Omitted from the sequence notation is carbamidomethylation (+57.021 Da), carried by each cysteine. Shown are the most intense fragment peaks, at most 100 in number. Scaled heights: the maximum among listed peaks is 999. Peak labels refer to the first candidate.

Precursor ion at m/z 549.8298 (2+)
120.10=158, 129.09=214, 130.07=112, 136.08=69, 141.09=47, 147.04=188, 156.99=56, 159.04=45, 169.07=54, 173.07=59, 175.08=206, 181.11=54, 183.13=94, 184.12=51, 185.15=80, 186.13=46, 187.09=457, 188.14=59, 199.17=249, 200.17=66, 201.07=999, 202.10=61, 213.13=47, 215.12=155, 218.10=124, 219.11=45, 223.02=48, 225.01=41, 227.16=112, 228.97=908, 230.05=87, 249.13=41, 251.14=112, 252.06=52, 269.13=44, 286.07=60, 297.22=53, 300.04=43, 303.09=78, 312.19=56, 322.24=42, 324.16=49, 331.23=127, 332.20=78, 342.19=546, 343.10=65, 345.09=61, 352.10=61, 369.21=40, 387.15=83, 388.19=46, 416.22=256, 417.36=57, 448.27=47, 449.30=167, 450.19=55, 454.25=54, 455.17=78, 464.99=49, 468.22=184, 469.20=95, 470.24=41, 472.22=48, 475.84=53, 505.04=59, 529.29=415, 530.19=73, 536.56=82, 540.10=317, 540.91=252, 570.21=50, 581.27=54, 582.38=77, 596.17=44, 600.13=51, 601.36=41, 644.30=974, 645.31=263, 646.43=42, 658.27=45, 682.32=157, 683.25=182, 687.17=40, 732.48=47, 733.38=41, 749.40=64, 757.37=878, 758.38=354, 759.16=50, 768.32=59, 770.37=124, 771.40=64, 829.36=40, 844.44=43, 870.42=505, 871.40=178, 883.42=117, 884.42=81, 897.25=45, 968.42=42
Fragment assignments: 147.04 -> y1+, 416.22 -> y3+, 529.29 -> y4+, 227.16 -> b2+, 570.21 -> b5+, 683.25 -> b6+, 129.09 -> y1-H2O+, 322.24 -> b3-H2O+, 199.17 -> a2+, 312.19 -> a3+, 417.36 -> y3+ M+1, 530.19 -> y4+ M+1
Possible identities:
1. EPIETLRIK (65%)
2. something else (35%)

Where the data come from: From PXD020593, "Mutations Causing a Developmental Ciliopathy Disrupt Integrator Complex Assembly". The study's record names Drosophila melanogaster and Homo sapiens. Nuclear extracts, anti-FLAG agarose immunoprecipitation, S-Trap digestion with trypsin; nanoLC-MS/MS on C18 PepMap column, Orbitrap Fusion, positive mode top-speed DDA with ion-trap CID MS/MS, label free. The protein sample was treated with trypsin for digestion. Instrument used: Orbitrap Fusion. Fragment masses are of low resolution, good to about 0.5 m/z.